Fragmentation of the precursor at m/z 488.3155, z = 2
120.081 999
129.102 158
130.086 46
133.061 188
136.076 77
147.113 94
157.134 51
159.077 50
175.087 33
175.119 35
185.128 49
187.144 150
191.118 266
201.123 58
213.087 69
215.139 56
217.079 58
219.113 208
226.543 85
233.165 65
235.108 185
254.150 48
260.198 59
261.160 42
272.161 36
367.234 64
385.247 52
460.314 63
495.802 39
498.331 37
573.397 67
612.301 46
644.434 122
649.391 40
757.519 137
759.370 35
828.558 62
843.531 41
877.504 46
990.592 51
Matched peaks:
Imm-F: 120.081
y1-18: 129.102
y1-17: 130.086
y1: 147.113
internal-AL-28: 157.134
internal-AL: 185.128
a2: 191.118
internal-IS: 201.123
b2: 219.113
internal-AIS-18: 254.150
y2: 260.198
internal-AIS: 272.161
internal-LAIS: 385.247
y4: 460.314
y5: 573.397
y6: 644.434
y7: 757.519
y8: 828.558
Best hit: FALAISLLK
Match probability: 99%
Competing matches: none
Modifications: none; Chemical formula: C48H82N10O11; Explained intensity: 63%; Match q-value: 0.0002; Measured neutral mass: 974.616 Da

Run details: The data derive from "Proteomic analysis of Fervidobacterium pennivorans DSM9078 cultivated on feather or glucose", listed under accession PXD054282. Organism: Fervidobacterium pennivorans DSM 9078. Digestion protease: trypsin. The peptides were measured on Orbitrap Exploris 480.